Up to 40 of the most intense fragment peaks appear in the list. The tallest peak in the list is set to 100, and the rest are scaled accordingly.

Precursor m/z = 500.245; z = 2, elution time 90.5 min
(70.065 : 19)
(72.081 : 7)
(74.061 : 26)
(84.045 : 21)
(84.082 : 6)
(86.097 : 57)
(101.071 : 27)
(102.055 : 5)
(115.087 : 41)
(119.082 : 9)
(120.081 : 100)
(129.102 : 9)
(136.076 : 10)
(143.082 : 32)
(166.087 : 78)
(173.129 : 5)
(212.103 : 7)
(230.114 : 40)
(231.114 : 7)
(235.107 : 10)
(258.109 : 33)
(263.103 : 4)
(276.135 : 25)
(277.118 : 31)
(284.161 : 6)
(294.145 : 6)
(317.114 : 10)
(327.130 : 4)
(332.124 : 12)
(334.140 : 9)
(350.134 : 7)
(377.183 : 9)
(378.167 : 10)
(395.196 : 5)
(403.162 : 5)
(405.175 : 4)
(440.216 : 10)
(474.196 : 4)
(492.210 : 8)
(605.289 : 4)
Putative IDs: {"AADFSITQF": "almost certain, 99%"}
Theoretical neutral mass: 998.4709 Da
Bonds covered: 7 of 8
Precursor neutral mass: 998.475 Da
Residues whose order the peaks leave open: none
Assigned peaks: 120.08 = immonium F, 166.09 = y1, 86.10 = immonium L/I, 115.09 = a2, 230.11 = a3, 258.11 = b3, 143.08 = b2, 277.12 = y2-NH3, 101.07 = immonium Q, 74.06 = immonium T, 276.14 = y2-H2O, 84.05 = immonium Q-NH3, 332.12 = int(DFS-H2O), 235.11 = int(FS), 378.17 = y3-NH3, 334.14 = int(ADF), 377.18 = y3-H2O, 492.21 = b5, 350.13 = int(DFS), 294.15 = y2, 395.20 = y3, 474.20 = b5-H2O, 263.10 = int(DF), 405.18 = b4, 605.29 = b6

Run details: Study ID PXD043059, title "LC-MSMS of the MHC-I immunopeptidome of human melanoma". Origin (species): Homo sapiens. Experimental condition: extract: MHC class I immunoprecipitated peptides. These peptides were analyzed without prior protease digestion. Source instrument: orbitrap.